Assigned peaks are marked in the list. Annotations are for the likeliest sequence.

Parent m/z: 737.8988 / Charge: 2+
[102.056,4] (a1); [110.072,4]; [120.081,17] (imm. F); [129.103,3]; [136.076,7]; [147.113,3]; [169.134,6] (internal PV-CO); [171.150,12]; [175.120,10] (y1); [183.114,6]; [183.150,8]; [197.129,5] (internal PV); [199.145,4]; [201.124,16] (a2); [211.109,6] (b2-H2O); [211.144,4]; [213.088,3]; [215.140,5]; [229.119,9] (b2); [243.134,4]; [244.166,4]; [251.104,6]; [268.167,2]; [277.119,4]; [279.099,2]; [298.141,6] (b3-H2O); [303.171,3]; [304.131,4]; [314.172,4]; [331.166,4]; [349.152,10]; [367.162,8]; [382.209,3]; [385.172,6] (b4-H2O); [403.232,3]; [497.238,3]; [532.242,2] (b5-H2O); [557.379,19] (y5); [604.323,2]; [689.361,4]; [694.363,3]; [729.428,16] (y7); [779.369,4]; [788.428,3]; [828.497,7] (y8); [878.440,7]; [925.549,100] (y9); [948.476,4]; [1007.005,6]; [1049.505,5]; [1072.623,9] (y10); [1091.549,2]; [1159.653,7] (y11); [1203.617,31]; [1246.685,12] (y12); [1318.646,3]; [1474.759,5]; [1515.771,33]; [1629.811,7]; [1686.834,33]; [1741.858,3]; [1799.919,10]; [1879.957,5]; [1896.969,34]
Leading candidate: EVSSFPVGDGIVLR
Reliability: 0.99
Modified residues: none
Formula: C66H107N17O21
Explained intensity: 44%
Organism: Streptomyces rimosus
Neutral mass: 1473.783 Da

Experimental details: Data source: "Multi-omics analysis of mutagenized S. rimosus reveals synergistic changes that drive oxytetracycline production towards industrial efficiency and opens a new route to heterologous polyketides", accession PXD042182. This one is from Streptomyces rimosus subsp. rimosus. Sample conditions: material: cells. The peptides result from digestion with trypsin. Spectra were acquired on Q Exactive HF. Multiply charged fragments may be listed at their singly charged m/z, since the data were charge-deconvoluted.